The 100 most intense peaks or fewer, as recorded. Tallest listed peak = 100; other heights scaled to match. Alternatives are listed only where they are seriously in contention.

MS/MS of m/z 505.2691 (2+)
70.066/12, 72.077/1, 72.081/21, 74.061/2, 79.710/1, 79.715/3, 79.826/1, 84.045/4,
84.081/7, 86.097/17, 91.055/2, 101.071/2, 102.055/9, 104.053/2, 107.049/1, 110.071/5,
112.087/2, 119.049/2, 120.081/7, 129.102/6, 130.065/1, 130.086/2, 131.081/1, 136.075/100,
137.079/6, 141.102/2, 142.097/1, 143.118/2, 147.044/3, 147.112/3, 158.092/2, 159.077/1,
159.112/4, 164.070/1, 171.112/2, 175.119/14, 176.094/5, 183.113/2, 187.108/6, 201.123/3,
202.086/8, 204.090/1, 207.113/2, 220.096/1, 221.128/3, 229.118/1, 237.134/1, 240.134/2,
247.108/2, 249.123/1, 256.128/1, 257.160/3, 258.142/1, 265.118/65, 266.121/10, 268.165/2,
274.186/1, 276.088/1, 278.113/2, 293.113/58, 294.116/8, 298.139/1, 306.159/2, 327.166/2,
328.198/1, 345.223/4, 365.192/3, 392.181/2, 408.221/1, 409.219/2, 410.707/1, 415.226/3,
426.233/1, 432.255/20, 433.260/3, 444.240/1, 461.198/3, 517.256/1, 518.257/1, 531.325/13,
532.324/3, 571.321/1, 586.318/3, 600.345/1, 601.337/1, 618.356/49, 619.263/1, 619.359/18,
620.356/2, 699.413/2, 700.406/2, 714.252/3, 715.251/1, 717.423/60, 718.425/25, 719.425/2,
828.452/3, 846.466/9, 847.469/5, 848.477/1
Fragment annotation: 175.119 (y1 +R); 274.186 (y2 +V); 345.223 (y3 +A); 432.255 (y4 +S); 531.325 (y5 +V); 618.356 (y6 +S); 717.423 (y7 +V); 846.466 (y8 +E); 293.113 (b2 +YE); 392.181 (b3 +V); 158.092 (y1-NH3); 257.160 (y2-NH3); 328.198 (y3-NH3); 415.226 (y4-NH3); 600.345 (y6-H2O); 699.413 (y7-H2O); 828.452 (y8-H2O); 461.198 (b4-H2O); 265.118 (a2); 131.081 (SA-CO internal); 143.118 (AV-CO internal); 159.077 (SA internal); 159.112 (VS-CO internal); 171.112 (AV internal); 187.108 (VS internal); 201.123 (EV-CO internal); 229.118 (EV internal); 240.134 (VSA-H2O internal); 258.142 (VSA internal); 72.081 (immonium V); 84.045 (immonium E-H2O); 102.055 (immonium E); 112.087 (immonium R-NH3); 136.075 (immonium Y); 137.079 (immonium Y isotope); 266.121 (a2 isotope); 294.116 (b2 isotope); 433.260 (y4 isotope); 532.324 (y5 isotope); 619.359 (y6 isotope); 718.425 (y7 isotope); 719.425 (y7 2nd isotope); 847.469 (y8 isotope); 848.477 (y8 2nd isotope)
Proposed peptides:
  YEVSVSAVR (99%)
Modifications: none
Chemical formula: C44H72N12O15
Monoisotopic mass: 1008.5240 Da
Precursor mass error: -0.4 ppm
Intensity explained: 80%
Bond coverage: 8 of 8
Protein: Tenascin-R (TNR, Q92752)
Position in protein: 570-578
Taxon: Homo sapiens
Precursor neutral mass: 1008.524 Da

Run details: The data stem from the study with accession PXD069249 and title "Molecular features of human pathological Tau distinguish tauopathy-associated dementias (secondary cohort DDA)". Sample: Homo sapiens. Recorded for this sample: material: brain tissue, Brodmann area 39; extract: sarkosyl-insoluble fraction; clinical group: progressive supranuclear palsy. The sample was digested using trypsin. Acquired on Q Exactive HF with HCD.